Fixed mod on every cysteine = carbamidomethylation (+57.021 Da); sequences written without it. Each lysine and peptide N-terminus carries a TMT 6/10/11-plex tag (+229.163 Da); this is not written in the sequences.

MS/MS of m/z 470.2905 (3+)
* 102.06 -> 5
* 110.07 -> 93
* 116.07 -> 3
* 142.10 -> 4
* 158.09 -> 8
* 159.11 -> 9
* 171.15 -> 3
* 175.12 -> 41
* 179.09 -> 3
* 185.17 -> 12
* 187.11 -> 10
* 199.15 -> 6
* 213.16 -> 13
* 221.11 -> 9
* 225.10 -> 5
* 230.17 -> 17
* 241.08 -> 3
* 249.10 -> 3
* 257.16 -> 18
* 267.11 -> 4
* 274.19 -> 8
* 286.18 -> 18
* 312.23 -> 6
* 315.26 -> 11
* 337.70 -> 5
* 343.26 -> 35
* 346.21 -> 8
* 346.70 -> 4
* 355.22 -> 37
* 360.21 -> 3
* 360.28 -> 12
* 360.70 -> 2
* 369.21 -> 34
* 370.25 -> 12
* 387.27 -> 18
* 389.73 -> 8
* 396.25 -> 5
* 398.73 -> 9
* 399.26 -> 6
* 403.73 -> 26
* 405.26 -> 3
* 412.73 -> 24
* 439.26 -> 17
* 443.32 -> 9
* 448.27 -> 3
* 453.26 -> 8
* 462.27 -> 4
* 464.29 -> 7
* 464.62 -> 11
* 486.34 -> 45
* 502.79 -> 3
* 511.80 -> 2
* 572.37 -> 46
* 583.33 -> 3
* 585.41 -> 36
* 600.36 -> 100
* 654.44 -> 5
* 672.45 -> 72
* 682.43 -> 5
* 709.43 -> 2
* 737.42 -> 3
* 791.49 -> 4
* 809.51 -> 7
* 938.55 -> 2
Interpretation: LQEHSVVLVR (0.99)
Modifications: only the fixed ones
Calculated monoisotopic mass: 1407.8401 Da
Intensity explained: 86%
Bonds covered: 9 of 9
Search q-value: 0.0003
Organism: Desulfitobacterium hafniense
Cleavage: one end was not made by the enzyme
What each peak is:
* 175.12 = y_1
* 274.19 = y_2
* 387.27 = y_3
* 486.34 = y_4
* 585.41 = y_5
* 672.45 = y_6
* 809.51 = y_7
* 405.26 = y_7++
* 938.55 = y_8
* 343.26 = b_1
* 600.36 = b_3
* 737.42 = b_4
* 369.21 = b_4++
* 412.73 = b_5++
* 462.27 = b_6++
* 511.80 = b_7++
* 158.09 = y_1-NH3
* 257.16 = y_2-NH3
* 370.25 = y_3-NH3
* 654.44 = y_6-H2O
* 791.49 = y_7-H2O
* 396.25 = y_7-H2O++
* 583.33 = b_3-NH3
* 360.21 = b_4-H2O++
* 360.70 = b_4-NH3++
* 403.73 = b_5-H2O++
* 453.26 = b_6-H2O++
* 502.79 = b_7-H2O++
* 315.26 = a_1
* 443.32 = a_2
* 572.37 = a_3
* 709.43 = a_4
* 464.29 = precursor-H2O+++
* 159.11 = SV-CO internal
* 171.15 = VV-CO internal
* 185.17 = VL-CO internal
* 187.11 = SV internal
* 199.15 = VV internal
* 213.16 = VL internal
* 225.10 = HS internal
* 249.10 = EH-H2O internal
* 267.11 = EH internal
* 286.18 = SVV internal
* 312.23 = VVL internal
* 399.26 = SVVL internal
* 102.06 = imm(E)
* 110.07 = imm(H)
* 230.17 = intact tag
* 464.62 = precursor-H2O+++ iso1

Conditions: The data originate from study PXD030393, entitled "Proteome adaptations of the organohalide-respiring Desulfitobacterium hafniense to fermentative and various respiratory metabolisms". This one is from Desulfitobacterium hafniense DCB-2. The proteins had been digested by trypsin. Acquisition details: instrument Orbitrap Fusion Lumos, fragmentation HCD.